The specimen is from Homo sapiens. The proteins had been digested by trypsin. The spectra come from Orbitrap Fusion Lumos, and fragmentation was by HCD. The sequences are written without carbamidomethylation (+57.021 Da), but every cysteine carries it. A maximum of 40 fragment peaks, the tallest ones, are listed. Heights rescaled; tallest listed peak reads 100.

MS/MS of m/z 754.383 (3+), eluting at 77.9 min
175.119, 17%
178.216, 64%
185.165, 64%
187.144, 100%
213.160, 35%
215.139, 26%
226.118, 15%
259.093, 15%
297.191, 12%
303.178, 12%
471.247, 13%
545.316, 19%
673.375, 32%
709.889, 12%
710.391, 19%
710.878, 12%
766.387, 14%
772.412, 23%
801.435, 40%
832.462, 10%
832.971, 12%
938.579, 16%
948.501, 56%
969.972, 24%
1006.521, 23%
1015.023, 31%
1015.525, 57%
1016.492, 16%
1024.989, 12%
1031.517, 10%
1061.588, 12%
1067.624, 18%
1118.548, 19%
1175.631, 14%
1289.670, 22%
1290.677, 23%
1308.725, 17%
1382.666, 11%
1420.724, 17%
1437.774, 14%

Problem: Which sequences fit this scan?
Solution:
  LVEEIEQMNNLFQQK[GG]QR (99%)

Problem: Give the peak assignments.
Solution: {"a2": 185.165, "y6": 948.501, "y5": 801.435, "b2": 213.160, "y4": 673.375, "y9 iso1": 1290.677, "y9": 1289.670, "y3": 545.316, "y1": 175.119, "y10": 1420.724, "y15-NH3++": 1016.492, "int EE": 259.093, "y8": 1175.631, "b4": 471.247, "y2": 303.178, "y7": 1061.588, "y15++": 1024.989}
Probable second peptide in the scan: GPAVGIDLGTTYSCVGVFQHGK (3+), giving b3 226.118, y7 772.412, y9 1031.517, y10 1118.548